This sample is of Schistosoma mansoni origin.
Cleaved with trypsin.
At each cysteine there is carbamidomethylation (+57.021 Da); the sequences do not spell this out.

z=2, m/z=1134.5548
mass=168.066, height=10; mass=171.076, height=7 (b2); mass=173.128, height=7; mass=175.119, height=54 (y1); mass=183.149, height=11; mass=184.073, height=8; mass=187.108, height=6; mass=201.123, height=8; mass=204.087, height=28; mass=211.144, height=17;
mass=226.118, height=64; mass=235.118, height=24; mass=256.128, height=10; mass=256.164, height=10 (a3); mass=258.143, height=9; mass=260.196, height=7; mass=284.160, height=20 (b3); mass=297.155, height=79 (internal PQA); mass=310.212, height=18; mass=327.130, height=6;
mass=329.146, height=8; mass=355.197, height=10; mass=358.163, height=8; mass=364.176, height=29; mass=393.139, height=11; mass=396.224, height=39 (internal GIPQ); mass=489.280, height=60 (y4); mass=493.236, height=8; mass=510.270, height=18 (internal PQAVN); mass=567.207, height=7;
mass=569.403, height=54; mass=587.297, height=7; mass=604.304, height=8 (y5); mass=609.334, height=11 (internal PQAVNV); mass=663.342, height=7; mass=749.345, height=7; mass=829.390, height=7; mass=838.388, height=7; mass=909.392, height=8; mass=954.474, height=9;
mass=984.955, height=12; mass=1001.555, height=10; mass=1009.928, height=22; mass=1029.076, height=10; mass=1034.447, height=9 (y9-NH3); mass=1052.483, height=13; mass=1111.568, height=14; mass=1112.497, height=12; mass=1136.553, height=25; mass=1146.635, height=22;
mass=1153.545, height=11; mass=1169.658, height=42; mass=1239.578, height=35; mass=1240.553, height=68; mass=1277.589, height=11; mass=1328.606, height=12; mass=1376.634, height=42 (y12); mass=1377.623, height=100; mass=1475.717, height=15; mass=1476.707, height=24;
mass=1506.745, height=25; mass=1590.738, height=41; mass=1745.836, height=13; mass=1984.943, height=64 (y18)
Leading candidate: [+42.0106]-AGIPQAVNVHSTSQMTDNLSR (confidence 0.90)
PTMs: acetylation on the N-terminus; Matched intensity: 31%; Cleavages seen: 6 of 20; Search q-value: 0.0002; Taxon: Schistosoma mansoni; Neutral mass: 2267.095 Da